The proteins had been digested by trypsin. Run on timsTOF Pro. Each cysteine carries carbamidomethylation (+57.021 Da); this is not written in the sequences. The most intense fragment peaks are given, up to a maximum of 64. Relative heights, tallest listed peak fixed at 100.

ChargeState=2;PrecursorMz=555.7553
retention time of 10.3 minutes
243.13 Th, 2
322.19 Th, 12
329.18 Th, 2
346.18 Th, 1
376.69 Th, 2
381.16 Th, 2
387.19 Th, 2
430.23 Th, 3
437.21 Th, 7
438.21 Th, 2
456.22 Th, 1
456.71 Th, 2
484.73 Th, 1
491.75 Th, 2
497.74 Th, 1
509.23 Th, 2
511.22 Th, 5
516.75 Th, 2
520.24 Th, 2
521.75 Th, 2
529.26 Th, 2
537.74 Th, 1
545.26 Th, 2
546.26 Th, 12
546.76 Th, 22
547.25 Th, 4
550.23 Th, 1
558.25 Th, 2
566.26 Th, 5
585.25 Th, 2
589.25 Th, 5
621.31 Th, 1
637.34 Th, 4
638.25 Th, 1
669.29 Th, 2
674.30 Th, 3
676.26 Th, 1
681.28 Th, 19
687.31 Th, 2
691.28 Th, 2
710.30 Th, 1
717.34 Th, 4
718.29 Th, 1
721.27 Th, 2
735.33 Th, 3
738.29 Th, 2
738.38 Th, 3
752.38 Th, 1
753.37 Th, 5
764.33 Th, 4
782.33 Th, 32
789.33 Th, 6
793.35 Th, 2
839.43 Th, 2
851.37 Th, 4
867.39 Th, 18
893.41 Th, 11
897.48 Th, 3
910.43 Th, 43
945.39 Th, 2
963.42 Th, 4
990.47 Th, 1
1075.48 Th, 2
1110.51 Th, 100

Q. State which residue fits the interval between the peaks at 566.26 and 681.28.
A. The observed gap, 115.02, agrees with the residue mass of aspartate (D), 115.03.

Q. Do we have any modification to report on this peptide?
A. No, there is none to report.

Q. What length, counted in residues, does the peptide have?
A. A total of 9 residues.

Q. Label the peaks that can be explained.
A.
* 322.19 = y2
* 437.21 = y3
* 566.26 = y4
* 681.28 = y5
* 782.33 = y6
* 910.43 = y7
* 520.24 = y8(2+)
* 329.18 = b3
* 430.23 = b4
* 545.26 = b5
* 674.30 = b6
* 789.33 = b7
* 764.33 = y6-H2O
* 893.41 = y7-NH3
* 546.76 = prec-H2O(2+)
* 547.25 = prec-NH3(2+)
* 1110.51 = prec

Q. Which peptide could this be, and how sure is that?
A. AEKTDEDFR
Match probability: 0.99
Lower-ranked matches: none in contention

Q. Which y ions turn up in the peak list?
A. y2, y3, y4, y5, y6, y7 and y8.

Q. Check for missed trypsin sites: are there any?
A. Missed after K3; count 1.

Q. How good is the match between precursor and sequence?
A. Error -2.6 ppm vs. calculated m/z 555.7567.

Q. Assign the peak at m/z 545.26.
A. m/z 545.26 = b5; the first 5 residues (AEKTD), charge 1+.